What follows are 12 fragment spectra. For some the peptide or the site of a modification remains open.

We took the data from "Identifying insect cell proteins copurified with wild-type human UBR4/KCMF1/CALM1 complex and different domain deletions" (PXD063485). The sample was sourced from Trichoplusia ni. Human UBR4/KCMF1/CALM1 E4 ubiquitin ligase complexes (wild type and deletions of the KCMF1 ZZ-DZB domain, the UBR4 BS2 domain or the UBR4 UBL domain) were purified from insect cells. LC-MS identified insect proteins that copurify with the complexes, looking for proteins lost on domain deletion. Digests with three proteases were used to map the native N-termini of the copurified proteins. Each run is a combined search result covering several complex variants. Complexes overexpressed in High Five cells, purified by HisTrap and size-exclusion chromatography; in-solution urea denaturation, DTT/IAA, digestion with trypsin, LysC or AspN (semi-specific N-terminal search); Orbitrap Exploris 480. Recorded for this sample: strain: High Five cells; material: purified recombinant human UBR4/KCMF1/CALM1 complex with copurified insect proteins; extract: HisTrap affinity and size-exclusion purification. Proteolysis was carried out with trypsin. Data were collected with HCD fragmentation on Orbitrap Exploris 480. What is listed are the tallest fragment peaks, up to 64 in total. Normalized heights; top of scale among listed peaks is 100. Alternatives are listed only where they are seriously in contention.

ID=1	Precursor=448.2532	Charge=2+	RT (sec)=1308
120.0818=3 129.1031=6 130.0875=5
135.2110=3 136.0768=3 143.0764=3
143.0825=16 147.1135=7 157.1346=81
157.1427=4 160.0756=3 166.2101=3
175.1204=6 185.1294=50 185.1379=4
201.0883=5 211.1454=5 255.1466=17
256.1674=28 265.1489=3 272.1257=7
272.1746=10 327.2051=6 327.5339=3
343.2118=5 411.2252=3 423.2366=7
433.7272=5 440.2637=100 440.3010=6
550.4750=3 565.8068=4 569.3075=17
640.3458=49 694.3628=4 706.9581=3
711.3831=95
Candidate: ALAAEPAPR
Assignment confidence: secure, 99%
Modified residues: none; Elemental formula: C39H66N12O12; Monoisotopic mass: 894.4923 Da; Mass error: -0.5 ppm; Backbone bonds with an ion: 7 of 8; Order taken from the database: A1-L2
Ion assignments:
mz,ion
143.0825,internal-AA
157.1346,a2
175.1204,y1
185.1294,b2
201.0883,internal-AE
255.1466,y2-NH3
256.1674,b3
272.1257,internal-AAE
272.1746,y2
327.2051,b4
343.2118,y3
423.2366,y4-NH3
440.2637,y4
569.3075,y5
640.3458,y6
694.3628,y7-NH3
711.3831,y7

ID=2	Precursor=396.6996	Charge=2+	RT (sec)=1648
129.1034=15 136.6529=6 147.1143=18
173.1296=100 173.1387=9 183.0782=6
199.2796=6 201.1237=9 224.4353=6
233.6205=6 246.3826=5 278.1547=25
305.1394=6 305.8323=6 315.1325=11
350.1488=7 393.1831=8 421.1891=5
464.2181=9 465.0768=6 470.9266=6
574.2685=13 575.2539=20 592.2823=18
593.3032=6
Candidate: TVQADMK
Assignment confidence: secure, 99%
Modified residues: none; Elemental formula: C32H57N9O12S; Monoisotopic mass: 791.3847 Da; Mass error: -0.1 ppm; Backbone bonds with an ion: 5 of 6; Order taken from the database: T1-V2
Ion assignments:
mz,ion
129.1034,y1-H2O
147.1143,y1
173.1296,a2
201.1237,b2
278.1547,y2
315.1325,internal-QAD
393.1831,y3
464.2181,y4
574.2685,y5-H2O
575.2539,y5-NH3
592.2823,y5

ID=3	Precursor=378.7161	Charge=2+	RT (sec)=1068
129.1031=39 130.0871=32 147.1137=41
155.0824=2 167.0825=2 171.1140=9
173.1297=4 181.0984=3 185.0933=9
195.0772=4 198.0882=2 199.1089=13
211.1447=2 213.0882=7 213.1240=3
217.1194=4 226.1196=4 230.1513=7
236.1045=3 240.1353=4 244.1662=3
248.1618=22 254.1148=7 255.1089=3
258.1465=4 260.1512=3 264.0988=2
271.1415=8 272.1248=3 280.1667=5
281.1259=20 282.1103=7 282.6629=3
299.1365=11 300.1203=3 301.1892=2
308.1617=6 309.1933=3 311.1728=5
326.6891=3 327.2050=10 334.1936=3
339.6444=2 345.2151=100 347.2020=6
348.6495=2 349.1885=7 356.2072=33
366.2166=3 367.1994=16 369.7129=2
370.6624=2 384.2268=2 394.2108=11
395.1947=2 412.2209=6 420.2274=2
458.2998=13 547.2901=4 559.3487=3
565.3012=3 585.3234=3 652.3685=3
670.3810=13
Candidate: NT[Dehydrated]TIPTK
Assignment confidence: probable, 85%
Modified residues: dehydration on T2; Elemental formula: C33H57N9O11; Monoisotopic mass: 755.4178 Da; Mass error: -0.1 ppm; Backbone bonds with an ion: 5 of 6; Order taken from the database: N1-T2
Ion assignments:
mz,ion
129.1031,y1-H2O
130.0871,y1-NH3
147.1137,y1
167.0825,internal-T[Dehydrated]T-H2O
171.1140,internal-PT-CO
181.0984,internal-PT-H2O
185.0933,internal-T[Dehydrated]T
198.0882,b2
199.1089,internal-PT
211.1447,internal-IP
230.1513,y2-H2O
248.1618,y2
271.1415,a3
281.1259,b3-H2O
282.1103,b3-NH3
299.1365,b3
327.2050,y3-H2O
345.2151,y3
369.7129,parent-H2O(2+)
384.2268,a4
394.2108,b4-H2O
395.1947,b4-NH3
412.2209,b4
458.2998,y4
559.3487,y5

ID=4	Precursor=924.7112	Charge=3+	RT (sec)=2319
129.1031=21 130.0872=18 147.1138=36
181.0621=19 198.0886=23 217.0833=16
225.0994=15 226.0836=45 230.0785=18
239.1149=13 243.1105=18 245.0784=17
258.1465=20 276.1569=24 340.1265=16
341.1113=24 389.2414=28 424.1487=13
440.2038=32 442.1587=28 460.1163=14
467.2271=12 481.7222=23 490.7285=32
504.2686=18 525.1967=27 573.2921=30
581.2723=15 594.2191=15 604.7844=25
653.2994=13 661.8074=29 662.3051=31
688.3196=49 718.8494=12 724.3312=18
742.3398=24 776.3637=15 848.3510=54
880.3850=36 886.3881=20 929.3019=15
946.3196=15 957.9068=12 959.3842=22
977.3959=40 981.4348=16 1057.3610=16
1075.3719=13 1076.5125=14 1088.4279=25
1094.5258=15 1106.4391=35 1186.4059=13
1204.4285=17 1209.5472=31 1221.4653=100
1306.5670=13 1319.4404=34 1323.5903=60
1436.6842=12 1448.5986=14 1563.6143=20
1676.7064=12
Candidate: QNDTTSIHTIDNIDEEC[Carbamidomethyl]DS[Phospho]DLEK
Assignment confidence: secure, 98%
Modified residues: carbamidomethylation on C17 and phosphorylation on S19; Elemental formula: C107H171N30O52PS; Monoisotopic mass: 2771.1117 Da; Mass error: +0.0 ppm; Backbone bonds with an ion: 8 of 22; Order taken from the database: Q1-N2, D3-I13, D14-E15, C17-S19
Ion assignments:
mz,ion
129.1031,y1-H2O
130.0872,y1-NH3
147.1138,y1
217.0833,internal-DT
225.0994,b2-H2O
226.0836,b2-NH3
230.0785,internal-ND
239.1149,internal-HT
243.1105,b2
245.0784,internal-DE
258.1465,y2-H2O
276.1569,y2
340.1265,b3-H2O
341.1113,b3-NH3
389.2414,y3
440.2038,b8-H2O(2+)
442.1587,b4-NH3
467.2271,internal-HTID
490.7285,b9-H2O(2+)
504.2686,y4
573.2921,y5-H3PO4
604.7844,b11-H2O(2+)
661.8074,b12-H2O(2+)
662.3051,b12-H2O(2+) isotope
688.3196,y6-H3PO4
742.3398,b7-H2O
848.3510,y7-H3PO4
880.3850,b8-NH3
929.3019,y7-NH3
946.3196,y7
957.9068,y16-H3PO4(2+)
977.3959,y8-H3PO4
981.4348,b9-NH3
1057.3610,y8-H2O
1075.3719,y8
1094.5258,b10-NH3
1106.4391,y9-H3PO4
1186.4059,y9-H2O
1209.5472,b11-NH3
1221.4653,y10-H3PO4
1319.4404,y10
1323.5903,b12-NH3
1436.6842,b13-NH3
1448.5986,y12-H3PO4
1563.6143,y13-H3PO4
1676.7064,y14-H3PO4

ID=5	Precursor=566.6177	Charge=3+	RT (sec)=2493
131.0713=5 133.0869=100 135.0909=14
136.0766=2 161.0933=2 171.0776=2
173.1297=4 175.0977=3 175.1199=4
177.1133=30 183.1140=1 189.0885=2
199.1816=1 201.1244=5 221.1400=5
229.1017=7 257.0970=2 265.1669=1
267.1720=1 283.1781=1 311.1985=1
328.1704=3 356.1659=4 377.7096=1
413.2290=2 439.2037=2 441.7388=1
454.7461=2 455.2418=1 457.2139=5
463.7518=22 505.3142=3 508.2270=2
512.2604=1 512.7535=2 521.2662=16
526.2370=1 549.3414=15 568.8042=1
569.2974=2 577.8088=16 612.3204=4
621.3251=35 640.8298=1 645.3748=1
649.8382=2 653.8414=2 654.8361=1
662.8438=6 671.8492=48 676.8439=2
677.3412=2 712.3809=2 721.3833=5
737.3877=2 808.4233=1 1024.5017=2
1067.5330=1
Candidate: C[Pyro-carbamidomethyl]LVTSLDTATAGHGRR
Assignment confidence: favoured, 75%
Ion assignments:
mz,ion
161.0933,internal-TS-CO
171.0776,internal-TS-H2O
173.1297,internal-VT-CO
175.1199,y1
183.1140,internal-VT-H2O
189.0885,internal-TS
201.1244,internal-VT
229.1017,a2
257.0970,b2
328.1704,a3
356.1659,b3
377.7096,y7(2+)
413.2290,y8(2+)
439.2037,b4-H2O
454.7461,y9-H2O(2+)
455.2418,y9-NH3(2+)
457.2139,b4
463.7518,y9(2+)
512.2604,y10-H2O(2+)
512.7535,y10-NH3(2+)
521.2662,y10(2+)
526.2370,b5-H2O
568.8042,y11-H2O(2+)
569.2974,y11-NH3(2+)
577.8088,y11(2+)
612.3204,y12-H2O(2+)
621.3251,y12(2+)
662.8438,y13-H2O(2+)
671.8492,y13(2+)
712.3809,y14-H2O(2+)
721.3833,y14(2+)
737.3877,y7-NH3
808.4233,y8-NH3
1024.5017,y10-NH3

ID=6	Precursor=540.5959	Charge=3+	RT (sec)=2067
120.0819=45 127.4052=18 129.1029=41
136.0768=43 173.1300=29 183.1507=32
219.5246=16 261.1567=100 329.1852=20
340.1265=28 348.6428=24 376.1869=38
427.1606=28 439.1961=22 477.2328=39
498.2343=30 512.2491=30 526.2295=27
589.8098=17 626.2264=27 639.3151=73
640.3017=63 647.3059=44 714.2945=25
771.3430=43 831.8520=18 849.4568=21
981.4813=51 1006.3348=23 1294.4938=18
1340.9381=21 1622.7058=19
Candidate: LSSDHVPIMYTN[Deamidated]NK
Assignment confidence: probable, 85%
Modified residues: deamidation on N12; Elemental formula: C70H110N18O24S; Monoisotopic mass: 1618.7661 Da; Mass error: -0.1 ppm; Backbone bonds with an ion: 6 of 13; Order taken from the database: L1-V6, P7-I8, N13-K14
Ion assignments:
mz,ion
129.1029,y1-H2O
136.0768,immonium Y
173.1300,a2
261.1567,y2
340.1265,internal-SDH
376.1869,y3
427.1606,internal-SSDH
439.1961,internal-SDHV
477.2328,y4
639.3151,b6
640.3017,y5
771.3430,y6
849.4568,b8
981.4813,y8

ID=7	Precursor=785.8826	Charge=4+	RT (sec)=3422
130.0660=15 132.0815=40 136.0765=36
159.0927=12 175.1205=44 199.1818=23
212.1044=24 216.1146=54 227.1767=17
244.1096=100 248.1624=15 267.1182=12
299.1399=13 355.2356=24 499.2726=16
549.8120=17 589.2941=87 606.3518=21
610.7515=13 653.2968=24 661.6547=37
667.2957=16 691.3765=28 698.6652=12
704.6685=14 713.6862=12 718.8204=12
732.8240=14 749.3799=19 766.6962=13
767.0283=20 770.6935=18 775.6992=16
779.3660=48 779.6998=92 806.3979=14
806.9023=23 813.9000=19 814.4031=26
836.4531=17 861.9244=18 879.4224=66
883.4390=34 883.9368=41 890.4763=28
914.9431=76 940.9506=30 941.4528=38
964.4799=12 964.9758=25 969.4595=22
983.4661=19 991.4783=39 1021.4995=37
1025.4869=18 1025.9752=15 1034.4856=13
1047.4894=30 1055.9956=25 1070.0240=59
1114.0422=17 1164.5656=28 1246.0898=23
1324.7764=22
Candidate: ILQMYYTSPNVAMEELEEHRLETWR isolated at M+2
Assignment confidence: probable, 90%
Modified residues: none; Elemental formula: C139H212N36O43S2; Monoisotopic mass: 3137.4950 Da; Backbone bonds with an ion: 11 of 24; Order taken from the database: M4-S8, E15-E18, H19-W24
Ion assignments:
mz,ion
136.0765,immonium Y
159.0927,immonium W
175.1205,y1
199.1818,a2
227.1767,b2
355.2356,b3
499.2726,y7(2+)
713.6862,y17(3+)
749.3799,y11(2+)
813.9000,y12(2+)
814.4031,y12(2+) isotope
879.4224,y13(2+)
914.9431,y14(2+)
964.4799,y15(2+)
964.9758,y15(2+) isotope
983.4661,b8-NH3
1021.4995,y16(2+)
1070.0240,y17(2+)

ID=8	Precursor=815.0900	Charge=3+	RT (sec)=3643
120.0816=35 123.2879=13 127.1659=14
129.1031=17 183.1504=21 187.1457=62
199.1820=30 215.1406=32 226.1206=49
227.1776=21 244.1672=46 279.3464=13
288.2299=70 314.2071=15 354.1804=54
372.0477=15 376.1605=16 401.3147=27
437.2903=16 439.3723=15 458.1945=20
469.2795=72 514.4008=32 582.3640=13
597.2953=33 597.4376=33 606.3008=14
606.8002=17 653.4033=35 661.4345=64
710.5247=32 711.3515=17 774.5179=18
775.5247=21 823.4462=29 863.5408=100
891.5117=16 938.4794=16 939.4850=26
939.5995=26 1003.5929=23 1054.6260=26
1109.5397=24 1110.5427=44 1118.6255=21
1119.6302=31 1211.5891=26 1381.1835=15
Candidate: TIVEEFNMDFPQQPIALPQPK isolated at M+1
Assignment confidence: probable, 85%
Modified residues: none; Elemental formula: C112H172N26O33S; Monoisotopic mass: 2441.2301 Da; Backbone bonds with an ion: 7 of 20; Order taken from the database: T1-I2, E4-Q13, P14-I15, P18-Q19, P20-K21
Ion assignments:
mz,ion
120.0816,immonium F
129.1031,y1-H2O
187.1457,a2
215.1406,b2
244.1672,y2
314.2071,b3
354.1804,internal-PQQ
469.2795,y4
582.3640,y5
653.4033,y6
863.5408,y8

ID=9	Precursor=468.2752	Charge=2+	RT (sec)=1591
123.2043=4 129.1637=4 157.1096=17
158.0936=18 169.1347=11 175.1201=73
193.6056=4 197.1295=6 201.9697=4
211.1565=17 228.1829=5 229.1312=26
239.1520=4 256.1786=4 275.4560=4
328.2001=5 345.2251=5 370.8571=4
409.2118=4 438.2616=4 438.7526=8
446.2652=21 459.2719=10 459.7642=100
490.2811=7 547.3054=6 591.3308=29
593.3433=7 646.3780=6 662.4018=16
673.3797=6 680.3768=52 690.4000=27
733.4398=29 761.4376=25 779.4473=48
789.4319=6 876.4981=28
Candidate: RVSFTVAR
Assignment confidence: secure, 99%
Modified residues: none; Elemental formula: C41H70N14O11; Monoisotopic mass: 934.5348 Da; Mass error: +1.1 ppm; Backbone bonds with an ion: 7 of 7; Order taken from the database: none
Ion assignments:
mz,ion
157.1096,y1-H2O
158.0936,y1-NH3
175.1201,y1
228.1829,a2
229.1312,y2-NH3
239.1520,b2-NH3
256.1786,b2
328.2001,y3-NH3
345.2251,y3
459.2719,parent-H2O(2+)
459.7642,parent-NH3(2+)
490.2811,b4
591.3308,b5
593.3433,y5
662.4018,a6
673.3797,b6-NH3
680.3768,y6
690.4000,b6
733.4398,a7
761.4376,b7
779.4473,y7

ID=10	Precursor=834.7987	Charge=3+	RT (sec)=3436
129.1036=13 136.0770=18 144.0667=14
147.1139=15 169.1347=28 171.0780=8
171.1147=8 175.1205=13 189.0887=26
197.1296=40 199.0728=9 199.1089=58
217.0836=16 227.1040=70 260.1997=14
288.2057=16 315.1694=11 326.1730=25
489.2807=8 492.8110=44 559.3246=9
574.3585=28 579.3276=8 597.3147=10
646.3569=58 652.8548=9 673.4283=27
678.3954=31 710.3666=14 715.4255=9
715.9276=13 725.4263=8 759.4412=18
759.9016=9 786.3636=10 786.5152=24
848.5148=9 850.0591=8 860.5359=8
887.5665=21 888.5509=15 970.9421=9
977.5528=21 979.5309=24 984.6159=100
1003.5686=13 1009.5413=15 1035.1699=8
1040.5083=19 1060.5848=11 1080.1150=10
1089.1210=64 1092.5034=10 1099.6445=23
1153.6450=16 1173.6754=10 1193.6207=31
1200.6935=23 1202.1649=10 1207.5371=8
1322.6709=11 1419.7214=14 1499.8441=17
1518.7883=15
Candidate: VPEPVRPIN[Deamidated]GIETDPTLVSNLLK
Assignment confidence: probable, 90%
Modified residues: deamidation on N9; Elemental formula: C112H188N28O36; Monoisotopic mass: 2501.3741 Da; Mass error: +0.1 ppm; Backbone bonds with an ion: 16 of 22; Order taken from the database: P4-R6, P7-N9, S19-L21
Ion assignments:
mz,ion
129.1036,y1-H2O
147.1139,y1
169.1347,a2
171.1147,internal-GI
189.0887,internal-TD-CO
197.1296,b2
199.0728,internal-TD-H2O
199.1089,internal-PT
217.0836,internal-TD
227.1040,internal-PE
260.1997,y2
315.1694,internal-SNL
326.1730,b3
492.8110,y9(2+)
574.3585,y5
579.3276,internal-PEPVR
673.4283,y6
678.3954,b6
759.9016,b14(2+)
786.5152,y7
887.5665,y8
984.6159,y9
1003.5686,b9
1060.5848,b10
1080.1150,y20-H2O(2+)
1089.1210,y20(2+)
1099.6445,y10
1153.6450,y21(2+)
1173.6754,b11
1200.6935,y11
1202.1649,y22(2+)
1499.8441,y14
1518.7883,b14

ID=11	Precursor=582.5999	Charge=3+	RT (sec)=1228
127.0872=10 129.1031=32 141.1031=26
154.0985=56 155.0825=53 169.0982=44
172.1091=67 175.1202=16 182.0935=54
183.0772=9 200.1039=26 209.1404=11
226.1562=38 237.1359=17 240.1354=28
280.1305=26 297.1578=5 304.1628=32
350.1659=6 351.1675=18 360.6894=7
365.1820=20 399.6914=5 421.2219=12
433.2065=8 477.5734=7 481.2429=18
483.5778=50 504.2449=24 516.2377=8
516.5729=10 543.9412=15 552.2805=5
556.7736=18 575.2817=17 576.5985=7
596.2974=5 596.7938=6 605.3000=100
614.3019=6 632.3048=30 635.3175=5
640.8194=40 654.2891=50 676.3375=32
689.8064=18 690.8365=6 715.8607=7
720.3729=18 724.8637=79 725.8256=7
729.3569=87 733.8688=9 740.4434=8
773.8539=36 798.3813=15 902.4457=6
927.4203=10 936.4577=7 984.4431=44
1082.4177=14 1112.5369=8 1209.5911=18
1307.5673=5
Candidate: QAPAAPKGES[Phospho]PGAAEER
Assignment confidence: secure, 99%
Modified residues: phosphorylation on S10; Elemental formula: C69H113N22O29P; Monoisotopic mass: 1744.7781 Da; Mass error: -0.2 ppm; Backbone bonds with an ion: 12 of 16; Order taken from the database: Q1-A2, P6-K7, G8-S10
Ion assignments:
mz,ion
127.0872,internal-PG-CO
141.1031,internal-AP-CO
155.0825,internal-PG
169.0982,internal-AP
172.1091,a2
175.1202,y1
182.0935,b2-H2O
183.0772,b2-NH3
200.1039,b2
226.1562,internal-PK
240.1354,internal-APA
280.1305,b3-NH3
297.1578,b3
304.1628,y2
351.1675,b4-NH3
365.1820,y7(2+)
399.6914,y8-H3PO4(2+)
421.2219,b5-H2O
433.2065,y3
504.2449,y4
516.2377,y15(3+)
516.5729,y15(3+) isotope
556.7736,y11-H3PO4(2+)
575.2817,y5
576.5985,parent-H2O(3+)
605.3000,y12-H3PO4(2+)
632.3048,y6
640.8194,y13-H3PO4(2+)
654.2891,y12(2+)
676.3375,y14-H3PO4(2+)
689.8064,y13(2+)
724.8637,y15-H3PO4(2+)
729.3569,y7
773.8539,y15(2+)
798.3813,y8-H3PO4
927.4203,y9-H3PO4
984.4431,y10-H3PO4
1082.4177,y10
1112.5369,y11-H3PO4
1209.5911,y12-H3PO4
1307.5673,y12

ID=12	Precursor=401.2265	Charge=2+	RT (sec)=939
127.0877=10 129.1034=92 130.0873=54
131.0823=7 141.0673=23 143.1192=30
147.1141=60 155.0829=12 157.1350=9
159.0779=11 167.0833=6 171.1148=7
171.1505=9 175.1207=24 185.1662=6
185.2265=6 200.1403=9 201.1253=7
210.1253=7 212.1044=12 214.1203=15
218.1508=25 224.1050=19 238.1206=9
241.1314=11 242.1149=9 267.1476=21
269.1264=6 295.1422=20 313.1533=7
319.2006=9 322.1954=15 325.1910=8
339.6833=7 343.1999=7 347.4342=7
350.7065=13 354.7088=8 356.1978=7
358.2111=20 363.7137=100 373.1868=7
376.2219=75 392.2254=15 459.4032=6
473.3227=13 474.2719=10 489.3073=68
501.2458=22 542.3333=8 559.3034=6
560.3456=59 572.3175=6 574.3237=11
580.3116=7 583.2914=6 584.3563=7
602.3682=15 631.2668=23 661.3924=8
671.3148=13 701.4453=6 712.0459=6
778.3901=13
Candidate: GT[Dehydrated]TAIGTAK
Assignment confidence: uncertain, 45%
Not ruled out: GTT[Dehydrated]AIGTAK, uncertain, 40%
Ion assignments (best match):
mz,ion
129.1034,y1-H2O
130.0873,y1-NH3
131.0823,internal-GT-CO
141.0673,b2
143.1192,internal-IG-CO
147.1141,y1
159.0779,internal-GT
171.1148,internal-IG
200.1403,y2-H2O
201.1253,y2-NH3
214.1203,a3
218.1508,y2
224.1050,b3-H2O
242.1149,b3
295.1422,b4-H2O
313.1533,b4
319.2006,y3
322.1954,y7-H2O(2+)
343.1999,internal-TAIG
358.2111,y4-H2O
363.7137,y8-H2O(2+)
376.2219,y4
392.2254,parent-H2O(2+)
489.3073,y5
542.3333,y6-H2O
560.3456,y6
661.3924,y7